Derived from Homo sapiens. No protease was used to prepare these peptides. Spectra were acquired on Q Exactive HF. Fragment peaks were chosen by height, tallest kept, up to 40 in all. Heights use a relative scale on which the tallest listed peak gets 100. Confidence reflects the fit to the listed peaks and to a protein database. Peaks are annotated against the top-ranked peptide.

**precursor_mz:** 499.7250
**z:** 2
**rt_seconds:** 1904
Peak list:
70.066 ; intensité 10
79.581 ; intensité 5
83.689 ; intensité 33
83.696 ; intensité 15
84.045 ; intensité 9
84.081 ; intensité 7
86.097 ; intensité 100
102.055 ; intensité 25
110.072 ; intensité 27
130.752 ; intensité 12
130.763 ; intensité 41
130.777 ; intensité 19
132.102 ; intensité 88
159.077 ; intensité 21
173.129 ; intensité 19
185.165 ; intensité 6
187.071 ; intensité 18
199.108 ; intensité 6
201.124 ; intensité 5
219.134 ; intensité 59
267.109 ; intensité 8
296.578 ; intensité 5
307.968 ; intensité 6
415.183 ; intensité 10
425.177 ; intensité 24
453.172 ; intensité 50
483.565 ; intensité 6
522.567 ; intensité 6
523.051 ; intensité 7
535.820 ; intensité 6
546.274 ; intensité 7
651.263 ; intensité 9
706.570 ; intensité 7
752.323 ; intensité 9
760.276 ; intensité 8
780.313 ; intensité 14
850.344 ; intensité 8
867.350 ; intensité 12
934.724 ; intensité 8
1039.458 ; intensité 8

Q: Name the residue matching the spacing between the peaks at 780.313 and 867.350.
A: For a gap of 87.037, the match is serine (S), with residue mass 87.032.

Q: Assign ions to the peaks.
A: 86.10 = Imm-L/I; 132.10 = y1; 219.13 = y2; 453.17 = b4; 110.07 = Imm-H; 102.06 = Imm-E; 425.18 = b8-H2O++; 159.08 = a2; 187.07 = b2; 780.31 = b7; 867.35 = b8; 70.07 = Imm-P; 415.18 = internal PTES; 752.32 = a7; 651.26 = b6; 84.05 = Imm-E-H2O; 267.11 = internal EH; 546.27 = y5; 199.11 = internal PT; 201.12 = y2-H2O

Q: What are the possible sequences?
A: GEEHPTESL (very strong)

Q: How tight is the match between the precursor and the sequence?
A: Expected m/z 499.7249; deviation +0.2 ppm.